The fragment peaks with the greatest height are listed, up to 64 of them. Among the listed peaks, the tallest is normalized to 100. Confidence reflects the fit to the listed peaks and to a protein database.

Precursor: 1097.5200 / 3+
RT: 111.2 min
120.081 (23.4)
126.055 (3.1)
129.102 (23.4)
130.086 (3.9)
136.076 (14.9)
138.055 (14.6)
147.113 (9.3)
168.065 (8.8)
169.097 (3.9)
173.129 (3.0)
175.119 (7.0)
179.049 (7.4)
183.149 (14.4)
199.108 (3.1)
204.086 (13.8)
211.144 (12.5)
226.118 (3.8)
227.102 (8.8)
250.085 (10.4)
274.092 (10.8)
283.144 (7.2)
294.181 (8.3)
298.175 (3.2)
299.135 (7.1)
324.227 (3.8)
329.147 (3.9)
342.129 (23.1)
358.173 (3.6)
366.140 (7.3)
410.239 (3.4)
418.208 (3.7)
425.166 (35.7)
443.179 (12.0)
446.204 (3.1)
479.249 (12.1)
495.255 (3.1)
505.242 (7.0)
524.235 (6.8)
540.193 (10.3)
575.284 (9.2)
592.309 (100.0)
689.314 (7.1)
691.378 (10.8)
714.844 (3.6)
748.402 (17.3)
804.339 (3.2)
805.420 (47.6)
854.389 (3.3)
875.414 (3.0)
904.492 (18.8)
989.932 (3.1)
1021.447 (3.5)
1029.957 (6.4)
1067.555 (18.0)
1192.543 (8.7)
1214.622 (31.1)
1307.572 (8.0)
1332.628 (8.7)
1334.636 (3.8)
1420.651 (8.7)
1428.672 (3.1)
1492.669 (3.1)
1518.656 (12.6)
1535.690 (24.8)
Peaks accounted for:
147.113: y1
294.181: y2
495.255: y4
592.309: y5
691.378: y6
748.402: y7
805.420: y8
904.492: y9
1067.555: y10
1214.622: y11
358.173: b3
505.242: b4
1192.543: b11
1307.572: b12
1420.651: b13
1535.690: b14
129.102: y1-H2O
130.086: y1-NH3
575.284: y5-NH3
1518.656: b14-NH3
1029.957: b19-H2O++
199.108: int(PE-CO)
227.102: int(PE)
299.135: int(PSN)
342.129: int(DPE)
443.179: int(PEDT)
446.204: int(PSNF)
689.314: int(PEDTVF)
120.081: imm(F)
136.076: imm(Y)
Match: [Carbamyl]-KGEFSGDDSLLDLDPEDTVFYVGGVPSNFK (firm, 98%)
Modified residues: carbamylation on the N-terminus
Monoisotopic mass: 3289.5303 Da
Error: +2.4 ppm
Intensity explained: 66%
Cleavages seen: 16 of 29
Protein match: Laminin subunit alpha-4 (LAMA4, Q16363)
Order taken from the database: K1-E3, S5-L11, P15-V19, S27-N28

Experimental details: Sample organism: Homo sapiens. Tissue lysis, tryptic digestion, phosphopeptide enrichment, LC-MS/MS on a Q Exactive. Sample details: method: Q Exactive. Digestion enzyme: trypsin. Precursors were fragmented using HCD.